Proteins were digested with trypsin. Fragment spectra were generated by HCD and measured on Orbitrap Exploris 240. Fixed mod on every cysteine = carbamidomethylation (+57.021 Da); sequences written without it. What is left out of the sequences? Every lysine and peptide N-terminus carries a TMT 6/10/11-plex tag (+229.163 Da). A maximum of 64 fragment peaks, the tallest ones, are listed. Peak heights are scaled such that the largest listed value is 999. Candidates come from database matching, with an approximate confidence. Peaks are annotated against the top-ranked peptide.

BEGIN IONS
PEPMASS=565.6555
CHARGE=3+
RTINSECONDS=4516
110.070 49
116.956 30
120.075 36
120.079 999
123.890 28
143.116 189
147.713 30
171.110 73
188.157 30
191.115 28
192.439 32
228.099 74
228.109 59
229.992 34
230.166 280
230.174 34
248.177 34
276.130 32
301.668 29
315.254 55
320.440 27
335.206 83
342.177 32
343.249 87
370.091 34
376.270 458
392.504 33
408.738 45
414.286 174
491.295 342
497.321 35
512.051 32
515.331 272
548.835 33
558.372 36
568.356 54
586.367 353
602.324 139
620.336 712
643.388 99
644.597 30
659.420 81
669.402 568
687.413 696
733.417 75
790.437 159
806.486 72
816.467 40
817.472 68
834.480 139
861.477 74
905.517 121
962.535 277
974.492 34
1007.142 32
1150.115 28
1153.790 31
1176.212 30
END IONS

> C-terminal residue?
K, that is, lysine.

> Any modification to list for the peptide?
Yes. Modification entry: deamidation on N11.

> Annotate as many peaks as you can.
y1 (376.270); y2 (491.295); y3 (620.336); y4 (733.417); y5 (790.437); y6 (861.477); b1 (343.249); b2 (414.286); b3 (515.331); b4 (586.367); b5 (687.413); b6 (834.480); b7 (905.517); b8 (962.535); y3-H2O (602.324); y3-H2O^2 (301.668); b3-H2O (497.321); b4-H2O (568.356); b5-H2O (669.402); b6-H2O (816.467); a1 (315.254); a4 (558.372); a5 (659.420); a6 (806.486); int. GI-CO (143.116); int. GI (171.110); int. FAG (276.130); immonium F (120.079); whole tag (230.166)

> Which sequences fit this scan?
LATATFAGIEN[+0.9840]K (0.99)

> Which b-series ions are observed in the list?
b1, b2, b3, b4, b5, b6, b7 and b8.

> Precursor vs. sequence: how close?
Referenced to the computed m/z of 565.6625, the error is -12.4 ppm.

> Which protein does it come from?
Electrogenic aspartate/glutamate antiporter SLC25A12, mitochondrial (Slc25a12, Q8BH59), residues 641 to 652.